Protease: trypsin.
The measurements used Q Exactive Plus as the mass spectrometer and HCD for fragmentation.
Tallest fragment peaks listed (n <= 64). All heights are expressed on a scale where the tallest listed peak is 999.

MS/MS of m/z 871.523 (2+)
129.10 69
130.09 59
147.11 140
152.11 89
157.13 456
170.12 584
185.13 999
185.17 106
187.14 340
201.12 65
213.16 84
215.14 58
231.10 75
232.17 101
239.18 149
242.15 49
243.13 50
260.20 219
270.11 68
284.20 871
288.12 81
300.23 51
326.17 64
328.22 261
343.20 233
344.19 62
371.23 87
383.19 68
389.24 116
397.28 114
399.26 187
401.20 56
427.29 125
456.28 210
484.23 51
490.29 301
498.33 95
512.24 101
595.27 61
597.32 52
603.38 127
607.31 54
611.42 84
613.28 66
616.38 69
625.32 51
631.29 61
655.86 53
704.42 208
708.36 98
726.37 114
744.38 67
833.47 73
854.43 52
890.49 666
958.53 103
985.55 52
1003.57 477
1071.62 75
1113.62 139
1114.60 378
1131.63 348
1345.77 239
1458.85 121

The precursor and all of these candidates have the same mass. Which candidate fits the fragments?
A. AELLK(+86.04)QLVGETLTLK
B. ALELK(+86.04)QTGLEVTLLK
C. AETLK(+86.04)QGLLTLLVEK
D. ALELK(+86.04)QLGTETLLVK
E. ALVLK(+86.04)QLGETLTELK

E (ALVLK(+86.04)QLGETLTELK).

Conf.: fairly high
Peak identities: 129.10 -> y1-H2O, 130.09 -> y1-NH3, 147.11 -> y1, 157.13 -> a2, 185.13 -> b2, 185.17 -> int LV-CO, 187.14 -> int TL-CO, 213.16 -> int LV, 215.14 -> int TL, 231.10 -> int ET, 242.15 -> int QL, 243.13 -> int EL, 260.20 -> y2, 270.11 -> int GET-H2O, 284.20 -> b3, 288.12 -> int GET, 300.23 -> int LK(+86.04)-CO, 328.22 -> int LK(+86.04), 343.20 -> int K(+86.04)Q, 371.23 -> y3-H2O, 389.24 -> y3, 397.28 -> b4, 401.20 -> int LGET, 427.29 -> int VLK(+86.04), 456.28 -> int LK(+86.04)Q, 490.29 -> y4, 603.38 -> y5, 611.42 -> b5, 704.42 -> y6, 833.47 -> y7, 890.49 -> y8, 1003.57 -> y9, 1113.62 -> y10-H2O, 1114.60 -> y10-NH3, 1131.63 -> y10, 1345.77 -> y11, 1458.85 -> y12